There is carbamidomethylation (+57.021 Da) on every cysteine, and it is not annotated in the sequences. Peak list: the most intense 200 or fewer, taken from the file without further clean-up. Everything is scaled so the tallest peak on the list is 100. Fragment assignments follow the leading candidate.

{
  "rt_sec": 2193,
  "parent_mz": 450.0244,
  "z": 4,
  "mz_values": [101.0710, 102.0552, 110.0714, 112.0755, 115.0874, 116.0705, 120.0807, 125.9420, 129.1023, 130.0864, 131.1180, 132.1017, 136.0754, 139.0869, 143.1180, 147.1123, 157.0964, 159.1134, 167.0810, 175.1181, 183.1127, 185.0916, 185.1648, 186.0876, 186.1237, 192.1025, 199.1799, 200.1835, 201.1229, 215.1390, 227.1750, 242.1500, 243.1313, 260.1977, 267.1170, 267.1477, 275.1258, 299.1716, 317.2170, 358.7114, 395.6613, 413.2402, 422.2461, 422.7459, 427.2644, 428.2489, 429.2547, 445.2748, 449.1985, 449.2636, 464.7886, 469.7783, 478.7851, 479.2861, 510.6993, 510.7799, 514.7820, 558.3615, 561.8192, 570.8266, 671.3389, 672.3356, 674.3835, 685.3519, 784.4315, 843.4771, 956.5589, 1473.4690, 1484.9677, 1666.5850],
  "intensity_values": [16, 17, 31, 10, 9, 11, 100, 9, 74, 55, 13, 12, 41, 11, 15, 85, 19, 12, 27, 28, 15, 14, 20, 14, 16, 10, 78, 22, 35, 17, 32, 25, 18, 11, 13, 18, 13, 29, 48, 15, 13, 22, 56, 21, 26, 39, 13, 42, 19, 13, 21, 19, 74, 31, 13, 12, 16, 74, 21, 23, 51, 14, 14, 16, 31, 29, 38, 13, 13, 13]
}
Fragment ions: y_1 (147.1123); y_2 (260.1977); y_3 (317.2170); y_3^2 (159.1134); y_4 (445.2748); y_5 (558.3615); b_7 (843.4771); b_7^2 (422.2461); b_8 (956.5589); b_8^2 (478.7851); b_10^2 (570.8266); y_1-H2O (129.1023); y_1-NH3 (130.0864); y_4-H2O (427.2644); y_4-NH3 (428.2489); b_7-H2O^2 (413.2402); b_8-H2O^2 (469.7783); b_10-H2O^2 (561.8192); int. LQG (299.1716); imm(Q) (101.0710); imm(H) (110.0714); b_7^2+i (422.7459); y_4-NH3+i (429.2547); b_8^2+i (479.2861)
Sequences that fit:
1) LKDHHLVIPSVLQGLK	very strong, 99%
Elemental formula: C83H141N23O21
Theoretical neutral mass: 1796.0672 Da
Error: +0.7 ppm
Explained intensity: 48%
Protein: MMS19 nucleotide excision repair protein homolog (MMS19, Q96T76)
Order taken from the database: L1-V7, P9-S10

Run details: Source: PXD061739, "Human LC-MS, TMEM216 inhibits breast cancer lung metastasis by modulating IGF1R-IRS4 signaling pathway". The sample derives from Homo sapiens. Sample conditions: strain: 293FT; material: cells; genotype: Flag-TMEM216 expression; treatment: Flag pull-down, bait TMEM216; extract: anti-Flag affinity eluate, SDS-PAGE gel band. The protein sample was treated with trypsin for digestion. The instrument was Q Exactive, and the fragmentation method was HCD.